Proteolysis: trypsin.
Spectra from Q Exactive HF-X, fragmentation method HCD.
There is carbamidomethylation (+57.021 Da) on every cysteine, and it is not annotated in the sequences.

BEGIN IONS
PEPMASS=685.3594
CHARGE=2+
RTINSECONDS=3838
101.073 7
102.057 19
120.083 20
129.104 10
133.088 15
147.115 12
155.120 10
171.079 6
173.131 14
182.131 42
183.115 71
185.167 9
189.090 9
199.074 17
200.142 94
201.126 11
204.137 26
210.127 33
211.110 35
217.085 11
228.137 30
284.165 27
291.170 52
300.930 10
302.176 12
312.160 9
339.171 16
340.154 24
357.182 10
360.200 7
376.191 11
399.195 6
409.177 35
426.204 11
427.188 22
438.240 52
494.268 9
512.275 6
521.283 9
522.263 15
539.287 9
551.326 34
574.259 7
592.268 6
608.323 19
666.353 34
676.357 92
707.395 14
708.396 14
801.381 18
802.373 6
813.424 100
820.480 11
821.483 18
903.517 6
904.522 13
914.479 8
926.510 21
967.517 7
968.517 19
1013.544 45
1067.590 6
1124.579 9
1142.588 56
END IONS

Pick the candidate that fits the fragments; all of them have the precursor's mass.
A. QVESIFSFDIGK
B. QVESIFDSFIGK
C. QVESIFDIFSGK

Choice C, QVESIFDIFSGK. b and y ions matched to peaks: 9 for A, 10 for B and 12 for C.

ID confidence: fairly confident
Fragment assignments:
- y1 +K, 147.115
- y2 +G, 204.137
- y3 +S, 291.170
- y4 +F, 438.240
- y5 +I, 551.326
- y6 +D, 666.353
- y7 +F, 813.424
- y8 +I, 926.510
- y9 +S, 1013.544
- y10 +E, 1142.588
- b2 +QV, 228.137
- b3 +E, 357.182
- y1-H2O, 129.104
- y10-H2O, 1124.579
- b2-H2O, 210.127
- b2-NH3, 211.110
- b3-H2O, 339.171
- b3-NH3, 340.154
- b4-H2O, 426.204
- b4-NH3, 427.188
- b5-H2O, 539.287
- b7-H2O, 801.381
- b7-NH3, 802.373
- b8-H2O, 914.479
- a1, 101.073
- a2, 200.142
- prec-H2O++, 676.357
- SI-CO internal, 173.131
- SI-H2O internal, 183.115
- ES-H2O internal, 199.074
- SI internal, 201.126
- ES internal, 217.085
- IFD internal, 376.191
- imm E, 102.057
- imm F, 120.083
Probable co-eluting peptide: STLVM(ox)LVSAFAGR (2+, m/z 684.38): b2 189.090, b3 302.176, y6 608.323, y7 707.395, y8 820.480, y9 967.517